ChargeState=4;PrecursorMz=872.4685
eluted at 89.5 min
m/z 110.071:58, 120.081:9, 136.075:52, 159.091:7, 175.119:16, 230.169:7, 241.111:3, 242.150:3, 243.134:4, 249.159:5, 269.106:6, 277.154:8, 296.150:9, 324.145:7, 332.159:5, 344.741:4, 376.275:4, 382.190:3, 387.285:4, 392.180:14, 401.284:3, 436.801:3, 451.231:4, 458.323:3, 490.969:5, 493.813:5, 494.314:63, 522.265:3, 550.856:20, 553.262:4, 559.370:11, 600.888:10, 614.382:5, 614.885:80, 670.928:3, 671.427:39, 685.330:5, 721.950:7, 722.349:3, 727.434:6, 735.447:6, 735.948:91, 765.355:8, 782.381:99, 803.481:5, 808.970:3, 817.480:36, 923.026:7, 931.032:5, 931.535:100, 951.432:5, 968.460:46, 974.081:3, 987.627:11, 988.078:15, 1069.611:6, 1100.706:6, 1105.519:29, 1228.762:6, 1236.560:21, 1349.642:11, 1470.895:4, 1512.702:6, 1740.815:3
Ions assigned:
175.119 y1
451.231 y3
522.265 y4
685.330 y5
782.381 y6
968.460 y7
1105.519 y8
553.262 y8++
1236.560 y9
1349.642 y10
1512.702 y11
1740.815 y13
344.741 b2++
401.284 b3++
436.801 b4++
987.627 b5
494.314 b5++
1100.706 b6
550.856 b6++
1228.762 b7
614.885 b7++
671.427 b8++
1470.895 b9
735.948 b9++
817.480 b10++
931.535 b12++
988.078 b13++
1069.611 b14++
765.355 y6-NH3
951.432 y7-NH3
727.434 b9-NH3++
808.970 b10-NH3++
923.026 b12-NH3++
241.111 internal MH-CO
242.150 internal LQ
243.134 internal LE
249.159 internal YL-CO
269.106 internal MH
277.154 internal YL
296.150 internal HW-CO
324.145 internal HW
332.159 internal PYA
382.190 internal LMH
392.180 internal YLD
110.071 imm. H
120.081 imm. F
136.075 imm. Y
159.091 imm. W
230.169 tag ion
Potential peptides: {"[+229.1629]-K[+229.1629]TLADLQLEYLDLYLMHWPYAFER": 0.99}
Modified residues: a TMT 6/10/11-plex tag on the N-terminus and a TMT 6/10/11-plex tag on K1
Elemental formula: C160[13C]8H250N34[15N]2O42S
Calculated mass: 3485.8463 Da
Error: -0.4 ppm
Bond coverage: 21 of 23
Source protein: Aldo-keto reductase family 1 member A1 (Akr1a1, Q9JII6)
Position in protein: 97-120
Neutral mass: 3485.845 Da

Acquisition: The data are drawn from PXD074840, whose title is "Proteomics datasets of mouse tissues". Sample: Mus musculus. Recorded for this sample: strain: C57BL/6N; sex: male and female mixed in TMT set. Proteolytic enzyme: trypsin. Data were collected with HCD fragmentation on Orbitrap Exploris 240.